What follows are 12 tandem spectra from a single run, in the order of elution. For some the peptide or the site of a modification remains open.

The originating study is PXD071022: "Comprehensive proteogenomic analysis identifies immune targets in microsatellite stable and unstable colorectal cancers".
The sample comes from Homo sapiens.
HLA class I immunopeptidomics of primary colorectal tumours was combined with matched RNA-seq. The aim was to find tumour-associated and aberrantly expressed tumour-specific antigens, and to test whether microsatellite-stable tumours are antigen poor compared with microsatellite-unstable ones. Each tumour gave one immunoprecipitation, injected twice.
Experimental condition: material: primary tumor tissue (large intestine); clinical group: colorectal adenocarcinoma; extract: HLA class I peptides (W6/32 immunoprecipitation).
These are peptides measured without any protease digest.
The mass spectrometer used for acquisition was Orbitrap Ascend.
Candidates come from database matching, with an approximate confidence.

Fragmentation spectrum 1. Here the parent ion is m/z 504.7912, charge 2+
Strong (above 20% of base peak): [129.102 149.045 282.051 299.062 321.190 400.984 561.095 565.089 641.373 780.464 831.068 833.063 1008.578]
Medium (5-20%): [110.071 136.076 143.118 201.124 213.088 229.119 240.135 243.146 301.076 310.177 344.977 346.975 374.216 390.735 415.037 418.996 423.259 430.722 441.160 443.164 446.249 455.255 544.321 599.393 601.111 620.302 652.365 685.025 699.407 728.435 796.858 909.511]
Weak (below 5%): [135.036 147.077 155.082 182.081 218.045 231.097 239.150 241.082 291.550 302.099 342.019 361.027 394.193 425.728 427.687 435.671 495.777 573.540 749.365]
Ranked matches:
1. VEKTIQKY 0.90
Modifications: none
Formula: C46H77N11O14
Order not shown by the fragments: T4-Q6
What each peak is: 136.076 is immonium Y, 182.081 is y1, 201.124 is a2, 229.119 is b2, 310.177 is y2, 390.735 is y6++, 446.249 is y7-H2O++, 455.255 is y7++, 495.777 is prec-H2O++, 652.365 is y5, 699.407 is b6, 780.464 is y6, 909.511 is y7, 1008.578 is prec

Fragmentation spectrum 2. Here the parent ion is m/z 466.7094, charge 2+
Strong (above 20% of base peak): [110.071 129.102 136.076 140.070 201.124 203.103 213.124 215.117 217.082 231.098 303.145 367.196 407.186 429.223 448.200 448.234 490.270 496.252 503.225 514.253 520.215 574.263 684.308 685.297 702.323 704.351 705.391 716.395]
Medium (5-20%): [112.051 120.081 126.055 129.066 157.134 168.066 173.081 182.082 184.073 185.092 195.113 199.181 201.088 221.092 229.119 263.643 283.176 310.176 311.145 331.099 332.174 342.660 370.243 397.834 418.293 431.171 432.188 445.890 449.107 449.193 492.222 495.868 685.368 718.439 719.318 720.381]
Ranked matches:
1. TEQAAEHF 0.99
Modifications: none
Formula: C40H57N11O15
Order not shown by the fragments: T1-E2, H7-F8
What each peak is: 110.071 is immonium H, 120.081 is immonium F, 203.103 is a2, 231.098 is b2, 303.145 is y2, 342.660 is y6-H2O++, 432.188 is y3, 503.225 is y4, 574.263 is y5, 684.308 is y6-H2O, 685.297 is y6-NH3, 702.323 is y6

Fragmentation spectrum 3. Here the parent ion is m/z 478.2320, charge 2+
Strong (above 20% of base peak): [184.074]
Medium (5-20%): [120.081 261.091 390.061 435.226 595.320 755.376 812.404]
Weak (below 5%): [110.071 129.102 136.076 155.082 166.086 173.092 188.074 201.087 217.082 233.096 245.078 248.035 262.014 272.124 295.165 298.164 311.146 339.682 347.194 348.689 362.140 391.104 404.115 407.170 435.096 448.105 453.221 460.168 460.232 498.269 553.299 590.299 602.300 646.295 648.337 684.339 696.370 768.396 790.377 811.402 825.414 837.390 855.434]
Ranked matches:
1. AEAMKTSAF 0.90
Modifications: none
Formula: C41H66N10O14S
Order not shown by the fragments: A1-E2, K5-A8
What each peak is: 120.081 is immonium F, 166.086 is y1, 173.092 is a2, 201.087 is b2, 272.124 is b3, 553.299 is y5, 684.339 is y6, 755.376 is y7, 790.377 is b8

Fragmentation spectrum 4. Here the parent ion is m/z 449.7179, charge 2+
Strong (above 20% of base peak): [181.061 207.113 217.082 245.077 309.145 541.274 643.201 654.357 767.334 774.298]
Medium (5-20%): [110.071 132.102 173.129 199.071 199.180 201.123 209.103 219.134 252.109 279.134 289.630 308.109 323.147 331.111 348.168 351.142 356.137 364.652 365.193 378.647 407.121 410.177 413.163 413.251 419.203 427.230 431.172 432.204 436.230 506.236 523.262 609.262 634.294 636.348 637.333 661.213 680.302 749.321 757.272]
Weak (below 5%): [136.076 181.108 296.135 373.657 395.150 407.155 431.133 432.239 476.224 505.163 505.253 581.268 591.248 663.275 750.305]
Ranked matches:
1. DELNHASL 0.75
2. DELNHASI 0.25
The I/L forms fit the peaks equally well.
What each peak is (best match): 110.071 is immonium H, 132.102 is y1, 181.108 is internal HA-CO, 201.123 is y2-H2O, 209.103 is internal HA, 217.082 is a2, 219.134 is y2, 245.077 is b2, 252.109 is internal NH, 296.135 is internal HAS, 323.147 is internal NHA, 365.193 is internal LNH, 410.177 is internal NHAS, 427.230 is y4, 436.230 is internal LNHA, 523.262 is y5-H2O, 541.274 is y5, 581.268 is a5, 591.248 is b5-H2O, 609.262 is b5, 636.348 is y6-H2O, 637.333 is y6-NH3, 654.357 is y6, 663.275 is b6-NH3, 680.302 is b6, 749.321 is b7-H2O, 750.305 is b7-NH3, 767.334 is b7

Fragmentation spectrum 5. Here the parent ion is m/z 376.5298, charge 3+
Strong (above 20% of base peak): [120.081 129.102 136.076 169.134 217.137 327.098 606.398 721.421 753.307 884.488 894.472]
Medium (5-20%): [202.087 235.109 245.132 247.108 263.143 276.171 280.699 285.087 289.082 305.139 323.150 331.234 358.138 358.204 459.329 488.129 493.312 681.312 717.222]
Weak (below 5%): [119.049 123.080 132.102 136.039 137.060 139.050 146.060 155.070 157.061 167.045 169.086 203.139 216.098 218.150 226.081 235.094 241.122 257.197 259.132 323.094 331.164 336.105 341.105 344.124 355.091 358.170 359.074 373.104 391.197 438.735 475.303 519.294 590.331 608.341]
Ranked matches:
1. NEYDFKKAL 0.99
Modifications: none
Formula: C52H78N12O16
Order not shown by the fragments: N1-E2
What each peak is: 120.081 is immonium F, 132.102 is y1, 136.076 is immonium Y, 203.139 is y2, 216.098 is a2, 226.081 is b2-H2O, 331.234 is y3, 391.197 is internal DFK, 459.329 is y4, 475.303 is internal FKKA, 519.294 is internal DFKK, 606.398 is y5, 721.421 is y6, 884.488 is y7

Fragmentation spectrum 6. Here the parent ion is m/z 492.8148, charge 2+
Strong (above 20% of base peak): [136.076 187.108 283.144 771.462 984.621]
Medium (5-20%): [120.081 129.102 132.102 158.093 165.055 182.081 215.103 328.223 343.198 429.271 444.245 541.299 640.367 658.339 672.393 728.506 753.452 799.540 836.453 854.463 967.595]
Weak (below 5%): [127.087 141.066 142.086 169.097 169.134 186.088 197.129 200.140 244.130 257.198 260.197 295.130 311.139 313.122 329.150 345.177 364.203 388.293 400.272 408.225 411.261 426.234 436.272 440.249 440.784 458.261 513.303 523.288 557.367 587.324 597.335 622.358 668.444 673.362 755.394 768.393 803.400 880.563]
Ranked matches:
1. NAANLIKKL 0.90
Modifications: none
Formula: C44H81N13O12
Order not shown by the fragments: N1-A2, N4-I6
What each peak is: 132.102 is y1, 158.093 is a2, 186.088 is b2, 260.197 is y2, 388.293 is y3, 400.272 is y7++, 597.335 is b6, 728.506 is y6, 799.540 is y7, 984.621 is prec
Looks chimeric with: DVVDKTPVI/2 at m/z 493.28, with 215.103 is b2, 328.223 is y3, 429.271 is y4, 557.367 is y5, 658.339 is b6, 672.393 is y6, 755.394 is b7, 771.462 is y7, 854.463 is b8

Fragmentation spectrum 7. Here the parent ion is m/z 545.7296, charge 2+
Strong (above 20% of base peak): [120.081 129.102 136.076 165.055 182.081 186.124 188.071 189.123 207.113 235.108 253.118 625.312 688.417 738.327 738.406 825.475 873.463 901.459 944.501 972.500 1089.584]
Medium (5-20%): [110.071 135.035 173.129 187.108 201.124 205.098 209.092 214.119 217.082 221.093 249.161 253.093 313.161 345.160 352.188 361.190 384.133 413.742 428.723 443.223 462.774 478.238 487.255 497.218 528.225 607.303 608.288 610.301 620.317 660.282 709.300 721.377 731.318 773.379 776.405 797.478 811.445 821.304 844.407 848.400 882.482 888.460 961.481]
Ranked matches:
1. NVMSNYEAY 0.98
Modifications: none
Formula: C47H67N11O17S
Order not shown by the fragments: N1-V2, S4-Y6
What each peak is: 136.076 is immonium Y, 182.081 is y1, 186.124 is a2, 214.119 is b2, 235.108 is y2-H2O, 253.118 is y2, 345.160 is b3, 528.225 is b5-H2O, 709.300 is b6
Looks chimeric with: KLMDHIYAV/2 at m/z 545.29, with 189.123 is y2, 352.188 is y3, 625.312 is b5, 848.400 is y7, 901.459 is b7, 961.481 is y8, 972.500 is b8

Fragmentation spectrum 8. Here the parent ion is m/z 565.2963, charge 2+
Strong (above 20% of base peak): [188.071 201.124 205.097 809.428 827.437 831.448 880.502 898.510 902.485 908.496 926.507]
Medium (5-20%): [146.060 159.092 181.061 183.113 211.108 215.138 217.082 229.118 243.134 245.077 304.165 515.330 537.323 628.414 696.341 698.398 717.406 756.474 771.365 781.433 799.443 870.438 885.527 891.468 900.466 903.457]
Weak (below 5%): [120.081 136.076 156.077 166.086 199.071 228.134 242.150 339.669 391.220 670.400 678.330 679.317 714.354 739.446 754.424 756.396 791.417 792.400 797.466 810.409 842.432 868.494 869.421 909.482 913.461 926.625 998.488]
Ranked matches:
1. DEEQLRVQL 0.90
Modifications: none
Formula: C47H80N14O18
Order not shown by the fragments: D1-E2
What each peak is: 217.082 is a2, 242.150 is y2-H2O, 243.134 is y2-NH3, 245.077 is b2, 515.330 is y4, 628.414 is y5, 739.446 is y6-NH3, 756.474 is y6, 771.365 is b6, 868.494 is y7-NH3, 870.438 is b7, 998.488 is b8
Looks chimeric with: EVANGRSLVW/2 at m/z 565.80, with 205.097 is y1, 229.118 is b2, 304.165 is y2, 714.354 is b7, 717.406 is y6, 827.437 is b8, 831.448 is y7, 902.485 is y8, 926.507 is b9

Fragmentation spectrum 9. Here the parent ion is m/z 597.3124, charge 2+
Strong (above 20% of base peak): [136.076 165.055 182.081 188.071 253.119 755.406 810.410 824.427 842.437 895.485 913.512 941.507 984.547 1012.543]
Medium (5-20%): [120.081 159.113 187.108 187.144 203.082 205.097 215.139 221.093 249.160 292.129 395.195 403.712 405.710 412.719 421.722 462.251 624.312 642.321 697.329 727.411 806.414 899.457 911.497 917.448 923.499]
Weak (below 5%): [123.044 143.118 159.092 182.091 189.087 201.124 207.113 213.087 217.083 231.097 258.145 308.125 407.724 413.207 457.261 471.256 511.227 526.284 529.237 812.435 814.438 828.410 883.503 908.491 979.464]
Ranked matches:
1. EERNLLSVAY 0.99
Modifications: none
Formula: C52H84N14O18
Order not shown by the fragments: E1-N4
What each peak is: 136.076 is immonium Y, 159.113 is internal SV-CO, 182.081 is y1, 187.108 is internal SV, 201.124 is internal LS, 231.097 is a2, 253.119 is y2, 258.145 is internal SVA, 412.719 is b7-H2O++, 413.207 is b7-NH3++, 421.722 is b7++, 462.251 is b8-H2O++, 471.256 is b8++, 511.227 is b4-H2O, 529.237 is b4, 624.312 is b5-H2O, 642.321 is b5, 727.411 is a6, 755.406 is b6, 814.438 is a7, 824.427 is b7-H2O, 842.437 is b7, 913.512 is a8, 923.499 is b8-H2O, 941.507 is b8, 984.547 is a9, 1012.543 is b9

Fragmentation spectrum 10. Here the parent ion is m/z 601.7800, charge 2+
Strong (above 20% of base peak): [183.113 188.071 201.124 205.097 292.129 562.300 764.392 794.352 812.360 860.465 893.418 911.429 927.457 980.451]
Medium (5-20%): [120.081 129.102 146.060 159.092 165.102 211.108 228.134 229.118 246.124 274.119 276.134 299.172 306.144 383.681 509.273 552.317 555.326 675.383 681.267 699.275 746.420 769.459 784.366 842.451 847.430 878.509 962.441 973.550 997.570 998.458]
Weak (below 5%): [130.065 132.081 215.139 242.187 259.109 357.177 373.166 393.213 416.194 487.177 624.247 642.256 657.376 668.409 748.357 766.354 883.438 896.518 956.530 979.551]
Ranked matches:
1. ELM(+15.99)DHGIVSW 0.99
Modifications: oxidation on M3
Formula: C53H79N13O17S
Order not shown by the fragments: E1-H5
What each peak is: 159.092 is immonium W, 205.097 is y1, 215.139 is a2, 274.119 is y2-H2O, 292.129 is y2, 624.247 is b5-H2O, 642.256 is b5, 681.267 is b6-H2O, 699.275 is b6, 748.357 is b7-CH4SO, 784.366 is a7, 794.352 is b7-H2O, 812.360 is b7, 847.430 is b8-CH4SO, 883.438 is a8, 893.418 is b8-H2O, 911.429 is b8, 980.451 is b9-H2O, 998.458 is b9

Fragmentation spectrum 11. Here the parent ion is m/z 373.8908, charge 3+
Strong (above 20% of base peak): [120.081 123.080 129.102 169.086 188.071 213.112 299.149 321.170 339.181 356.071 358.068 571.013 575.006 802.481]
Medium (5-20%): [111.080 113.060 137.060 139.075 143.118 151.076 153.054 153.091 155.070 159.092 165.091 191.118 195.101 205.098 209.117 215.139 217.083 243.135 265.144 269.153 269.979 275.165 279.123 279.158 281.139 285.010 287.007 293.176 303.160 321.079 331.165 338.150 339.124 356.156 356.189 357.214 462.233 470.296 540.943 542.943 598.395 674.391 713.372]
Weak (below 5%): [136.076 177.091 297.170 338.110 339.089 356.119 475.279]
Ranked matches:
1. VAFKDIKLW 0.90
Modifications: none
Formula: C56H86N12O12
Order not shown by the fragments: V1-A2, F3-I6
What each peak is: 120.081 is immonium F, 143.118 is a2, 159.092 is immonium W, 205.098 is y1, 475.279 is y7++, 674.391 is b6, 802.481 is b7

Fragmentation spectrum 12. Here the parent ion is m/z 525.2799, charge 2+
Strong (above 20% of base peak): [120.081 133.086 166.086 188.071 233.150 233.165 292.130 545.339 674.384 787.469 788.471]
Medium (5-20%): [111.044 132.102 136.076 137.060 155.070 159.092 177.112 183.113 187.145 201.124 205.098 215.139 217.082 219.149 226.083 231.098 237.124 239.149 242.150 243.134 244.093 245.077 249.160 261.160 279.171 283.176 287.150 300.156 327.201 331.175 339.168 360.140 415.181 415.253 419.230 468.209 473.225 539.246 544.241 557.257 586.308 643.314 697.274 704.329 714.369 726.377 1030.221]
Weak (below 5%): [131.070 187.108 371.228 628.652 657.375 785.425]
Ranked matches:
1. TEEIIQVAF 0.98
Modifications: none
Formula: C48H76N10O16
Order not shown by the fragments: T1-E2
What each peak is: 120.081 is immonium F, 166.086 is y1, 231.098 is b2, 237.124 is y2, 360.140 is b3, 473.225 is b4, 586.308 is b5, 714.369 is b6